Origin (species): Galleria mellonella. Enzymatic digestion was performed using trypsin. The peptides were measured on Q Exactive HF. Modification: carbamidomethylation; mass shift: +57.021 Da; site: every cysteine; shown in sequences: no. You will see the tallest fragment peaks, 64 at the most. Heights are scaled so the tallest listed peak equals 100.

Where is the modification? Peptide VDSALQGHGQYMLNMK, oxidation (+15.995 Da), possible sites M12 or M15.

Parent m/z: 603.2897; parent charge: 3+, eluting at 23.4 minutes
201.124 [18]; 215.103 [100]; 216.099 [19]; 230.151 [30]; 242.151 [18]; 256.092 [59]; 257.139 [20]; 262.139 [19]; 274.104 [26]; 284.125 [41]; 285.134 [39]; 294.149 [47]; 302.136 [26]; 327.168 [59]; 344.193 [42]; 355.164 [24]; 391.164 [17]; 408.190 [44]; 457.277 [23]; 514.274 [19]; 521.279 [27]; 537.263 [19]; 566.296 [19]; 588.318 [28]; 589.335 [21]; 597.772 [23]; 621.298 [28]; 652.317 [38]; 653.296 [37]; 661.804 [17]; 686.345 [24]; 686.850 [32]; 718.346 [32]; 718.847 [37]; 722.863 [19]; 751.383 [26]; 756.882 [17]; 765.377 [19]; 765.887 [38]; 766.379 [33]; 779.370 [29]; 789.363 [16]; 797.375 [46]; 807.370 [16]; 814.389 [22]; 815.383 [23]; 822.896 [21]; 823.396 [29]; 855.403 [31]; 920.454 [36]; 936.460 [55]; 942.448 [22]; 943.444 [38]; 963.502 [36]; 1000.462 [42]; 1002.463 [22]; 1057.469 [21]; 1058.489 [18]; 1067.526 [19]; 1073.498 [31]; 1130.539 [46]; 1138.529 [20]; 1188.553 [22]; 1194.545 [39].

Fits M15, not M12: y(2) at 294.149 and y(4) at 521.279. The modified residue is M15: VDSALQGHGQYMLNM(ox)K.

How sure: 0.99
Explained peaks: 215.103 is b(2); 230.151 is y(2)-CH4SO; 256.092 is internal DSA-H2O; 274.104 is internal DSA; 284.125 is b(3)-H2O; 294.149 is y(2); 302.136 is b(3); 344.193 is y(3)-CH4SO; 355.164 is b(4)-H2O; 391.164 is y(3)-NH3; 408.190 is y(3); 457.277 is y(4)-CH4SO; 521.279 is y(4); 588.318 is y(5)-CH4SO; 597.772 is y(10) 2+; 652.317 is y(5); 653.296 is y(11)-NH3 2+; 661.804 is y(11) 2+; 686.345 is y(12)-CH4SO 2+; 686.850 is y(12)-CH4SO 2+ M+1; 718.346 is y(12) 2+; 718.847 is y(12) 2+ M+1; 751.383 is y(6)-CH4SO; 765.377 is y(14)-CH4SO 2+; 797.375 is y(14) 2+; 815.383 is y(6); 936.460 is y(8)-CH4SO; 943.444 is y(7); 1000.462 is y(8); 1130.539 is y(10)-CH4SO; 1138.529 is b(11)-H2O; 1194.545 is y(10)